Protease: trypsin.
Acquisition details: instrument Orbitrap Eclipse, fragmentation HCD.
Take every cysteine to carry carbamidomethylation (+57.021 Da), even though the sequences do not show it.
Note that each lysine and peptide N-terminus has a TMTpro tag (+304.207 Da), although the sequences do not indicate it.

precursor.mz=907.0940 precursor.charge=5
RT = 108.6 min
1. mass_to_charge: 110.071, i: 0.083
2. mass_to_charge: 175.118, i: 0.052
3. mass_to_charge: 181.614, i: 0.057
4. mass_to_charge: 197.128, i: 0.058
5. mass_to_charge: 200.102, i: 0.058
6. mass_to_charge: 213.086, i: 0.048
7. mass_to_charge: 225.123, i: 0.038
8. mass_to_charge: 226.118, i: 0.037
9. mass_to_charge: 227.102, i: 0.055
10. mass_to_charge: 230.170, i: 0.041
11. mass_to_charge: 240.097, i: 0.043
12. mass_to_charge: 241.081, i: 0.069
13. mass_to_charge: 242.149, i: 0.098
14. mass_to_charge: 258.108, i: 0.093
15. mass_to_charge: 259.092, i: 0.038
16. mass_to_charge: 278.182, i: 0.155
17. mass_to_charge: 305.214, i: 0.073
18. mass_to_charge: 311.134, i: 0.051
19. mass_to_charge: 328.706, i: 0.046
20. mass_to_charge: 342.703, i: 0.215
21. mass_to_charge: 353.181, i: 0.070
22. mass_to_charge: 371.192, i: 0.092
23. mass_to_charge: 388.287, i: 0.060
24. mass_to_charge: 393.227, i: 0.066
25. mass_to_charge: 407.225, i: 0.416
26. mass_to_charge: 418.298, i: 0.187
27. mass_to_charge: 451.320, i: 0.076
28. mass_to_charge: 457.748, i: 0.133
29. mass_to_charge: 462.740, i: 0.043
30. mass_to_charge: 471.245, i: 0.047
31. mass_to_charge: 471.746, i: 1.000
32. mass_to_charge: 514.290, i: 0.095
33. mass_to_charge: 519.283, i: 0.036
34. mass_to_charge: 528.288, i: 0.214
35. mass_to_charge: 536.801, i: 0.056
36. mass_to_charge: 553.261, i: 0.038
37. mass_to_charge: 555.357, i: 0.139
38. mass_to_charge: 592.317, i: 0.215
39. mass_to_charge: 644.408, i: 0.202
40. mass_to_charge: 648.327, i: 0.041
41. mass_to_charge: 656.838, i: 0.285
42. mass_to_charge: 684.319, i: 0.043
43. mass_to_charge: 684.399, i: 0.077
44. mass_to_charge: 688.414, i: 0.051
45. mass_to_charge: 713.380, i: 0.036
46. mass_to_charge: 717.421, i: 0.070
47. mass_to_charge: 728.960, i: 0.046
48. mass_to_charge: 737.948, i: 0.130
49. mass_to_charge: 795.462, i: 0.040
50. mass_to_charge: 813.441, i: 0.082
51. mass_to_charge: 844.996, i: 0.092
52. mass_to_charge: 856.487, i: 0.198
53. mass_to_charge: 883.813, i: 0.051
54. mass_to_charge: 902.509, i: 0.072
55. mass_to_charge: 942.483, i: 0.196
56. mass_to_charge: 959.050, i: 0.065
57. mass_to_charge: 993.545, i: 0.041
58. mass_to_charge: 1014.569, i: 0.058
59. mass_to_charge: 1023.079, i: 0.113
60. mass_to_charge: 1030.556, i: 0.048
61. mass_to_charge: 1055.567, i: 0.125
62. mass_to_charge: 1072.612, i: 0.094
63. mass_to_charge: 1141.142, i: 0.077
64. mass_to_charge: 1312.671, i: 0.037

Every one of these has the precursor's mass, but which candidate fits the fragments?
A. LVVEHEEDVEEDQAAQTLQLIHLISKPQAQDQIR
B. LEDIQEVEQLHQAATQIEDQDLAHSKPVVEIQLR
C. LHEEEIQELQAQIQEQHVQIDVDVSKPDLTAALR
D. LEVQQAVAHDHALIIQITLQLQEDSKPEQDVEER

Candidate C. Matched b and y ion counts: 2 for A, 3 for B, 28 for C and 4 for D.

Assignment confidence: 0.99
Assignments:
mz,ion
110.071,imm H
175.118,y1
200.102,int. QA
213.086,int. PD
240.097,int. QE-H2O
241.081,int. EE-H2O
242.149,int. IQ
258.108,int. QE
259.092,int. EE
278.182,b2^2+
305.214,tag ion
342.703,b3^2+
353.181,int. EIQ-H2O
371.192,int. EIQ
407.225,b4^2+
418.298,b1
462.740,b5-H2O^2+
471.746,b5^2+
519.283,b6-H2O^2+
528.288,b6^2+
555.357,b2
592.317,b7^2+
644.408,y6
648.327,b8-NH3^2+
656.838,b8^2+
684.399,b3
688.414,y10^2+
713.380,b9^2+
737.948,y11^2+
795.462,y12^2+
813.441,b4
844.996,y13^2+
856.487,y8
902.509,y14^2+
942.483,b5
959.050,y15^2+
993.545,y24^3+
1014.569,y16-NH3^2+
1023.079,y16^2+
1055.567,b6
1072.612,y17^2+
1141.142,y18^2+
1312.671,b8